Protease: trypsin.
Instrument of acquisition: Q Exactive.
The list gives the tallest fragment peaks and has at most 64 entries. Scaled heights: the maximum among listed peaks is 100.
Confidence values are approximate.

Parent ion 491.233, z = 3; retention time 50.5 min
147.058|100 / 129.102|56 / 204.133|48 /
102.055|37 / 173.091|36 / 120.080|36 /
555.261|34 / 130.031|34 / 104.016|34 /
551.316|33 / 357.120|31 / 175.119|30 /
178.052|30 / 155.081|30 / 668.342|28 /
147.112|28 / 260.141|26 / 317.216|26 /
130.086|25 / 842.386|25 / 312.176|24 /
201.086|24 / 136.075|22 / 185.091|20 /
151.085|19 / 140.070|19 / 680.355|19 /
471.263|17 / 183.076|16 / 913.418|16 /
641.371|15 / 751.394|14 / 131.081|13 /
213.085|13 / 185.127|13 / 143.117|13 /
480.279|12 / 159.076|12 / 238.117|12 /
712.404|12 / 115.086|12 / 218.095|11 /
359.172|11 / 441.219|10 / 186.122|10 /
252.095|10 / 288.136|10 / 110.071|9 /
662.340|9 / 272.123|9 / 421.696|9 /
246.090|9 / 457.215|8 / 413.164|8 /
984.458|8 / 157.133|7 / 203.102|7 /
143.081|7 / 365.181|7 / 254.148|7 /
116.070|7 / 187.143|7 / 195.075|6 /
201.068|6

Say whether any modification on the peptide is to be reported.
Yes, it has propionamide on C3 and propionamide on C7.

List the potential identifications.
EAC(+71.04)LAAC(+71.04)LNEHR
Probability: 99%

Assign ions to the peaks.
a1: 102.06
a2: 173.09
y4: 555.26
b3-H2O: 357.12
y1: 175.12
y5: 668.34
y6: 842.39
y2: 312.18
b2: 201.09
b2-H2O: 183.08
y7: 913.42
int. AC(+71.04)L: 359.17
y3: 441.22
Imm-H: 110.07
y6++: 421.70
y7++: 457.22
y8: 984.46

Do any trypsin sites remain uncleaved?
No.